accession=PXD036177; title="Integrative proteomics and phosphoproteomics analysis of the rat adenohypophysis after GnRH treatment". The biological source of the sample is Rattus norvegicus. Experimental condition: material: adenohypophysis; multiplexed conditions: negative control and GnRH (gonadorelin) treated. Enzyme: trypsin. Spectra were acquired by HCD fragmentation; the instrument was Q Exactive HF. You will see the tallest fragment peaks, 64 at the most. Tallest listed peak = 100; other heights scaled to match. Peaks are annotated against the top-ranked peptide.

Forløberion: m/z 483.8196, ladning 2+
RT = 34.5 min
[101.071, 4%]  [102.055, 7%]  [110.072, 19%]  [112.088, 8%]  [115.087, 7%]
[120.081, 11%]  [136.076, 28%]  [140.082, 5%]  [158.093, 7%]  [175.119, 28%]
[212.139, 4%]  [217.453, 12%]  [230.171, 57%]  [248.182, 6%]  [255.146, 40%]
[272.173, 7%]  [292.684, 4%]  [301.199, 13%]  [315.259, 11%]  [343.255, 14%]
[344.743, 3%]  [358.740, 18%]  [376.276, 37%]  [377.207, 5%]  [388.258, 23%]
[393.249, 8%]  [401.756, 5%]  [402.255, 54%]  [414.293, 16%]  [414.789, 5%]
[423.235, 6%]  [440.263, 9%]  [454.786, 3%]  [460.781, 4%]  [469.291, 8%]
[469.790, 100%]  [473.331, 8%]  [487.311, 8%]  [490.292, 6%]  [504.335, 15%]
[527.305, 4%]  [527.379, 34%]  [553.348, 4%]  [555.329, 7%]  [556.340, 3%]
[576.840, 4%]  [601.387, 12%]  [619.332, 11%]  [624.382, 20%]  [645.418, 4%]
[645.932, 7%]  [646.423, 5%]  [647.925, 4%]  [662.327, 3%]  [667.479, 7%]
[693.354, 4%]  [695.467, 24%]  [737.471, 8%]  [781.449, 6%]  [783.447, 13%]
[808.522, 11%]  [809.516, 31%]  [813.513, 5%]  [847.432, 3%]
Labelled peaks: 112.088 is Imm-R-NH3, 158.093 is y1-NH3, 175.119 is y1, 230.171 is whole tag, 255.146 is y2-NH3, 272.173 is y2, 315.259 is a1, 343.255 is b1, 414.293 is b2, 423.235 is y4-NH3, 440.263 is y4, 527.379 is b3, 553.348 is y5, 624.382 is y6, 695.467 is b5
Match: (tmt)-IALPAPR
Est. probability: 0.90
Alternatives: (tmt)-LALPAPR 0.05
Modifications: a TMT 6/10/11-plex tag on the N-terminus
Molecular formula: C42[13C]4H80N11[15N]O10
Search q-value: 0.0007
Observed mass: 965.625 Da